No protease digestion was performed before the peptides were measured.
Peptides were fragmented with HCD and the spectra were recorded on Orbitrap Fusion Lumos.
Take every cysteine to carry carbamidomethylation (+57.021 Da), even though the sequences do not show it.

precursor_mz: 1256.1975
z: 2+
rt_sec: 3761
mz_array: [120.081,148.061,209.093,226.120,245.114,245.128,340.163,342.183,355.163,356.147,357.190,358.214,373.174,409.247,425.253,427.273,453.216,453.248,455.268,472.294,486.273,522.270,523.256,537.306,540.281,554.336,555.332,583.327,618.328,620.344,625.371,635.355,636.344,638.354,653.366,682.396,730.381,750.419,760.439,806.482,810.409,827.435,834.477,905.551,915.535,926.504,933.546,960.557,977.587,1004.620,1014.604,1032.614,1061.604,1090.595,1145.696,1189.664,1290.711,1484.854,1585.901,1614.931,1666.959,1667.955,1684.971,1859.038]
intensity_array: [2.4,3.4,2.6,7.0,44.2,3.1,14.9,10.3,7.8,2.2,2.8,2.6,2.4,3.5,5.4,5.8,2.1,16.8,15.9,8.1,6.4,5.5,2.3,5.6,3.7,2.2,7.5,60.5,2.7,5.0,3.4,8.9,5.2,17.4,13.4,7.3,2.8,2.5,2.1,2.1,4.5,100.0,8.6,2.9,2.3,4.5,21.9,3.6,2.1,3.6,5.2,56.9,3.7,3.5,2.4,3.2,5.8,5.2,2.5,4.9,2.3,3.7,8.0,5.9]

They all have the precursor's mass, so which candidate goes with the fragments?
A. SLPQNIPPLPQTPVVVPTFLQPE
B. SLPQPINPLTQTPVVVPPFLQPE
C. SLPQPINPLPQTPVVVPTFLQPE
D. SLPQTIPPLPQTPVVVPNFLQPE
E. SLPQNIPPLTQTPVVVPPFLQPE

SLPQNIPPLTQTPVVVPPFLQPE (E). Matched b and y ions by option: 8 for A, 13 for B, 5 for C, 5 for D and 16 for E.

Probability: 99%
Peak labels:
immonium F 120.08
y1 148.06
internal PQ 226.12
y2 245.11
internal PF 245.13
internal PQN 340.16
internal PPF 342.18
y3-H2O 355.16
y3-NH3 356.15
internal PFL 358.21
y3 373.17
internal PPLT 409.25
internal LPQN 453.25
internal PPFL 455.27
internal PFLQ 486.27
b5-H2O 522.27
b5-NH3 523.26
internal PPLTQ 537.31
b5 540.28
internal PPFLQ 583.33
a6 625.37
b6-H2O 635.36
b6-NH3 636.34
internal PPLTQT 638.35
b6 653.37
y6 730.38
b7 750.42
y7-NH3 810.41
y7 827.44
y8 926.50
b9 960.56
b10 1061.60
b11 1189.66
b12 1290.71
b15 1585.90
b16-H2O 1666.96
b16-NH3 1667.96
b16 1684.97
y17 1859.04